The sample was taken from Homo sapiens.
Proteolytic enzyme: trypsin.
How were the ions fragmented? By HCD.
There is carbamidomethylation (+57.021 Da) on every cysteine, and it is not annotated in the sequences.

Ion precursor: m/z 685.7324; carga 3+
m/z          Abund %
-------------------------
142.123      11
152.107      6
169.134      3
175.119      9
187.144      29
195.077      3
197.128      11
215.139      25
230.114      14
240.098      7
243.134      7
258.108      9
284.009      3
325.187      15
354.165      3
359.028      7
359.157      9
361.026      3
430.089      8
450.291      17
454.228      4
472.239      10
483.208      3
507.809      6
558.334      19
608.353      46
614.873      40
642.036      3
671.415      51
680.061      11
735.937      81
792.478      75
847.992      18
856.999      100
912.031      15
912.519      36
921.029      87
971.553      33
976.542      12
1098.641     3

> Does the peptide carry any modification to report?
No reportable modification.

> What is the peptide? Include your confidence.
LTQELEILTDRLQLTLR
Reliability: confident, 99%

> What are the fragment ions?
175.12 y1, 187.14 a2, 197.13 b2-H2O, 215.14 b2, 230.11 internal TQ, 240.10 internal QE-H2O, 243.13 internal EL, 258.11 internal QE, 325.19 b3-H2O, 359.16 internal TQE, 450.29 y7++, 454.23 b4-H2O, 472.24 b4, 507.81 y8++, 558.33 y9++, 614.87 y10++, 671.42 y11++, 680.06 prec-NH3+++, 735.94 y12++, 792.48 y13++, 847.99 y14-H2O++, 857.00 y14++, 912.03 y15-H2O++, 912.52 y15-NH3++, 921.03 y15++, 971.55 y16++

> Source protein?
Guanylate cyclase soluble subunit beta-1 (GUCY1B1, Q02153), residues 365 to 381.

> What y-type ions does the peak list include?
y1, y7, y8, y9, y10, y11, y12, y13, y14, y15 and y16.

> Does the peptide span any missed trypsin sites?
1 missed: after R11.